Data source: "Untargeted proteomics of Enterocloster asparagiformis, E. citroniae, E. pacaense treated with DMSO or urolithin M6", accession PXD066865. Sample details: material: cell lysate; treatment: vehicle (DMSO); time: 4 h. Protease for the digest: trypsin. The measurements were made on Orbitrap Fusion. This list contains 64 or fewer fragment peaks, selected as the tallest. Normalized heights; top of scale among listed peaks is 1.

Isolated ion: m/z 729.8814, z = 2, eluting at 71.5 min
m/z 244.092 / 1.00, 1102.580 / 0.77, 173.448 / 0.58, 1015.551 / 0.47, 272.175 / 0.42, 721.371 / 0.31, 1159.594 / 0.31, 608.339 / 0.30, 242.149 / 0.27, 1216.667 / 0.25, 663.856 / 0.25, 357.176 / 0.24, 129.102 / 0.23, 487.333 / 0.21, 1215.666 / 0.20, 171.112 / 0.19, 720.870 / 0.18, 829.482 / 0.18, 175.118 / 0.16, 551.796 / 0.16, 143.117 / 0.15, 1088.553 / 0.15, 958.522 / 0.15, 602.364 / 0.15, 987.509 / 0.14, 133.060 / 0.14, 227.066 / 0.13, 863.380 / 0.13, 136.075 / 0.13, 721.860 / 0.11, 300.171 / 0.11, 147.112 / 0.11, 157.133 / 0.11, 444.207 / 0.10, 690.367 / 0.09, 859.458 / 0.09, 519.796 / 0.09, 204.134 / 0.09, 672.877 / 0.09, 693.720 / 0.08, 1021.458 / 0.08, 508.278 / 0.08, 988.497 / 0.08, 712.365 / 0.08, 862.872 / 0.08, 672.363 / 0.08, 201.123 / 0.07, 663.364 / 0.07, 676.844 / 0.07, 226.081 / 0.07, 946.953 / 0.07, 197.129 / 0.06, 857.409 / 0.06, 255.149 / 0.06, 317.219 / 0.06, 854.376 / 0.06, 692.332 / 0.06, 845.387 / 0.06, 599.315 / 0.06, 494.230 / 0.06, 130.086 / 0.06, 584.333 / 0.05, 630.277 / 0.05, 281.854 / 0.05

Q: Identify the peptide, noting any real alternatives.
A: DQLSGENLDALKR (prob. 99%)

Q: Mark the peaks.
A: 175.118 y1, 201.123 internal-LS, 226.081 b2-H2O, 227.066 b2-NH3, 242.149 internal-QL, 244.092 b2, 357.176 b3, 444.207 b4, 487.333 y4, 508.278 y9++, 551.796 y10++, 602.364 y5, 608.339 y11++, 630.277 b6, 663.364 y12-H2O++, 663.856 y12-NH3++, 672.363 y12++, 720.870 parent-H2O++, 721.371 parent-NH3++, 829.482 y7, 857.409 b8, 958.522 y8, 1015.551 y9, 1102.580 y10, 1215.666 y11, 1216.667 y11 isotope

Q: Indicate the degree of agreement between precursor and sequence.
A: The theoretical m/z is 729.8810, which gives an error of +0.6 ppm.